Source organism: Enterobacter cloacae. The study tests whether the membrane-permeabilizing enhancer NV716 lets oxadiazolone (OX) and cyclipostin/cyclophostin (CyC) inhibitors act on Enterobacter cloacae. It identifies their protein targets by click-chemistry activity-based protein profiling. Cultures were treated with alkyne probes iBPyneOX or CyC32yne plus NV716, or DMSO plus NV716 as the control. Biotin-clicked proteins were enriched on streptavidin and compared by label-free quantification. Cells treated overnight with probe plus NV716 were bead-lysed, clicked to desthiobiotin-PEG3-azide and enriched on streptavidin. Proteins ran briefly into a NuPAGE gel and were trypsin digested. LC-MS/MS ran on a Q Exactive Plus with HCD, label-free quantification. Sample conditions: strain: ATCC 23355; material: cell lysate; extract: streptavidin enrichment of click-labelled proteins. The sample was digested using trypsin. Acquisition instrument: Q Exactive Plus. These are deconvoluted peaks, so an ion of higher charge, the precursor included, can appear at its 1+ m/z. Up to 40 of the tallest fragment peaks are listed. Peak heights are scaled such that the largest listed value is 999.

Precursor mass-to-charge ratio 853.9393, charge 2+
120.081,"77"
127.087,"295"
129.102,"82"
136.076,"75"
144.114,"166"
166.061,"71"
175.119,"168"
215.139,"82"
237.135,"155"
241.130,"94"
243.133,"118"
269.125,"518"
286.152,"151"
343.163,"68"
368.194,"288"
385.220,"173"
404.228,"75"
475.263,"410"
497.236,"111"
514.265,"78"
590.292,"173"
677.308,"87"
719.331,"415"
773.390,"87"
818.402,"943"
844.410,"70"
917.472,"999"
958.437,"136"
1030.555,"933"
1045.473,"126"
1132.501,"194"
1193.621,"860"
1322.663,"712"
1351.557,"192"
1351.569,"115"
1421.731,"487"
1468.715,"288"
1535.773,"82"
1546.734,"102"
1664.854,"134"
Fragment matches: 136.076 [immonium Y], 144.114 [a1], 175.119 [y1], 269.125 [b2-NH3], 286.152 [b2], 343.163 [internal NVE], 368.194 [b3-NH3], 385.220 [b3], 404.228 [y4], 475.263 [y5], 497.236 [b4-NH3], 514.265 [b4], 590.292 [y6], 719.331 [y7], 773.390 [b6-NH3], 818.402 [y8], 917.472 [y9], 1030.555 [y10], 1193.621 [y11], 1322.663 [y12], 1421.731 [y13], 1535.773 [y14]
Top candidate: K(+43.01)NVEYLVVEDAGATR [possible, 60%] / (+43.01)-KNVEYLVVEDAGATR [unlikely, 25%]
Taxon: Enterobacter cloacae
Precursor neutral mass: 1705.864 Da